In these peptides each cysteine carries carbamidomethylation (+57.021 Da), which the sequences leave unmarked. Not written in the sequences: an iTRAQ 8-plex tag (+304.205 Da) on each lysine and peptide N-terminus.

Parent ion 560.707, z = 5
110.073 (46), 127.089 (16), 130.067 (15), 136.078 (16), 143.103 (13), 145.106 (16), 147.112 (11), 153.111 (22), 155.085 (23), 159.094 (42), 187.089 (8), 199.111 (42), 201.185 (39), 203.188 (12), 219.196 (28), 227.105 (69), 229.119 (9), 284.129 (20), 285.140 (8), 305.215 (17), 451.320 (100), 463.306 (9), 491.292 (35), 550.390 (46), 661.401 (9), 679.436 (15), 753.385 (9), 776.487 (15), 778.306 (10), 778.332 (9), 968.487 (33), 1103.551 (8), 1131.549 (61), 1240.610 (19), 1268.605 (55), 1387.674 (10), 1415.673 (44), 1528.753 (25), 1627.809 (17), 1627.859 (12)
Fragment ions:
  451.32 y1
  550.39 y2
  679.44 y3
  776.49 y4
  491.29 b1
  753.39 b3
  968.49 b5
  1131.55 b6
  1268.61 b7
  1415.67 b8
  1528.75 b9
  1627.81 b10
  463.31 a1
  1103.55 a6
  1240.61 a7
  1387.67 a8
  227.11 internal-PE
  229.12 internal-EV
  110.07 immonium H
  136.08 immonium Y
  159.09 immonium W
  305.22 tag ion
Assignment: WFDTNYHFIVPELGPEVK
Posterior probability: 0.99
PTMs: only the fixed ones; Molecular formula: C120[13C]14H195N29[15N]2O34; Backbone bonds with an ion: 12 of 17

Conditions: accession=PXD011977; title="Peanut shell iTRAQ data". The sample comes from Arachis hypogaea. The sample: run type: fraction series; material: shell; extract: high-pH reversed-phase peptide fraction; itraq channels: mixed treatment conditions. Protease: trypsin. Instrument: TripleTOF 5600.